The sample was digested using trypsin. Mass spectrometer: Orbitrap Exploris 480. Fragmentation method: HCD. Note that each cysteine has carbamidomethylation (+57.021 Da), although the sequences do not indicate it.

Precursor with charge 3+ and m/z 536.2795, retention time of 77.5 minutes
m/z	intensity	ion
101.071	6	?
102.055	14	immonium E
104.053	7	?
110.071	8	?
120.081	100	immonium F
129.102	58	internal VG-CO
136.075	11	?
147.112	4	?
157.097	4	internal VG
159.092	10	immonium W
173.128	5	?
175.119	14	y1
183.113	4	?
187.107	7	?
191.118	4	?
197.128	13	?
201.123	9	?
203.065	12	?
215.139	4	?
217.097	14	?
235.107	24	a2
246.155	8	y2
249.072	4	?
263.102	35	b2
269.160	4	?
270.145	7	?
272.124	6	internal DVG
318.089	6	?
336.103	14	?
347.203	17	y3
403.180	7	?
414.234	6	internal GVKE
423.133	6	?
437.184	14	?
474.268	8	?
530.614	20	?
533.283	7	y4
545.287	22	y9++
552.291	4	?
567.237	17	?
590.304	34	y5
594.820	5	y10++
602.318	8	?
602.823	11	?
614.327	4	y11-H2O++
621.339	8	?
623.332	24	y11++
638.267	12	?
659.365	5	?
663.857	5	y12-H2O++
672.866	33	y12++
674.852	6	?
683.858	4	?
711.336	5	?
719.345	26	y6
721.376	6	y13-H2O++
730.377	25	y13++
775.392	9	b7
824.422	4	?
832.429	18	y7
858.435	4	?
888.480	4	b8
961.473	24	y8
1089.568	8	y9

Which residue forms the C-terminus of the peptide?
Arginine (R).

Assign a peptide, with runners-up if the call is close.
FDVGVKEIEGWTAR 99%

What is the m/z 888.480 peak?
At m/z 888.480: b8, corresponding to the first 8 residues (FDVGVKEI), charge 1+.

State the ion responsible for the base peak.
m/z 120.081 is immonium F: the immonium ion of phenylalanine.

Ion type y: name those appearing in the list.
y1, y2, y3, y4, y5, y6, y7, y8, y9, y10, y11, y12 and y13.